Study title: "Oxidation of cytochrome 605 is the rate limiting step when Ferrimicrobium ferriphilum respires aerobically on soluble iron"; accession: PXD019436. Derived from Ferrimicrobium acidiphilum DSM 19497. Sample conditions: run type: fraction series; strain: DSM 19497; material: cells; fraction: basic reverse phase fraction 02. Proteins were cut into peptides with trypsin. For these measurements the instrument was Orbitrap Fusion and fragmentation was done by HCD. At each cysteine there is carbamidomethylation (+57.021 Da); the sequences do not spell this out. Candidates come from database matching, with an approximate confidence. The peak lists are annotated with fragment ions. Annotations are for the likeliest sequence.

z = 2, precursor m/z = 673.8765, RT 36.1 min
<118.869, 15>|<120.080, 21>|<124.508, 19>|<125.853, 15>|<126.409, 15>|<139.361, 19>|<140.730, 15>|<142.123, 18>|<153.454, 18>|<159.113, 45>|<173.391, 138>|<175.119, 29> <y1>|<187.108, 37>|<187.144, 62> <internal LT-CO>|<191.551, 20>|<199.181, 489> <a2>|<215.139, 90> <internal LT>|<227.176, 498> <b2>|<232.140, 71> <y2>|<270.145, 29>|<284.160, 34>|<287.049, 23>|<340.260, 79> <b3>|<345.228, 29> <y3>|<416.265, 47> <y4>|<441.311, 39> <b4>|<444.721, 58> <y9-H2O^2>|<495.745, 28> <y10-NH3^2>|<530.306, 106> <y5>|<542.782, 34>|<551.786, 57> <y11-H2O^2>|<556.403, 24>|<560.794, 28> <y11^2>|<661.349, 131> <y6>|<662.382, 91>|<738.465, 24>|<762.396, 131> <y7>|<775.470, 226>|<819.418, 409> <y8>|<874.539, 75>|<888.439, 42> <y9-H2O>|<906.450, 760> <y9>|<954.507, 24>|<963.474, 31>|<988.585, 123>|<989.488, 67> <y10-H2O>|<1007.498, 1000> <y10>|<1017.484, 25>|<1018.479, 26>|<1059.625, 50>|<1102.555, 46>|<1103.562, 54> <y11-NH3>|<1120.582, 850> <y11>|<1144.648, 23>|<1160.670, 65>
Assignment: LILTSGTMNAIGR 99%
Modifications: none; Chemical formula: C57H103N17O18S; Error: -0.2 ppm; Explained intensity: 79%; Backbone bonds with an ion: 11 of 12; Protein match: Guanosine-5'-triphosphate,3'-diphosphate pyrophosphatase (gppA, A0A0D8FYW8); Position in protein: 203-215; Order taken from the database: none
Likely co-fragmented peptide: SVTANVLTSVTVR, 2+, precursor 673.89. Ions: b2 187.11, y6 662.38, y7 775.47, y8 874.54, y9 988.59, y10 1059.63, y11 1160.67